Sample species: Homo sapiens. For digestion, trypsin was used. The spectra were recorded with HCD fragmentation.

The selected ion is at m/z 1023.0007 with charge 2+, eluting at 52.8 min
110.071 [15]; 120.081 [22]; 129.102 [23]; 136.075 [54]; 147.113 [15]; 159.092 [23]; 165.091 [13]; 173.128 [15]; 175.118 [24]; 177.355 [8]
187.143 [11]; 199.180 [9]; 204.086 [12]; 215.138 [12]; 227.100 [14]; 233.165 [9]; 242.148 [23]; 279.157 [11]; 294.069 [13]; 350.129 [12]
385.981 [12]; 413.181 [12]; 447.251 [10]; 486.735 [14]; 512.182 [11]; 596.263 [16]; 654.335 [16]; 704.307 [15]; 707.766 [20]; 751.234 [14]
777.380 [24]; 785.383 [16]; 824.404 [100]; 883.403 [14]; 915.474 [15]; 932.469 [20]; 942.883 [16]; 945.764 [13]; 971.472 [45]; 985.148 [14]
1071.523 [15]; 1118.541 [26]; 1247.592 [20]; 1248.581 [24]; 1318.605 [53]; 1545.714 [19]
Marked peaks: 175.118 y1; 824.404 y6; 971.472 y7; 1118.541 y8; 1247.592 y9; 1318.605 y10; 242.148 b2; 596.263 b5-NH3; 120.081 Imm-F; 136.075 Imm-Y
Proposed sequence: LQQENLAEFFPQNYFR isolated at M+1 (confidence 90%)
Mods: none | Calculated monoisotopic mass: 2042.9850 Da | Share of listed intensity explained: 42% | Protein match: Telomere length regulation protein TEL2 homolog (TELO2, Q9Y4R8) | Organism: Homo sapiens | Observed mass: 2043.987 Da (M+1 peak)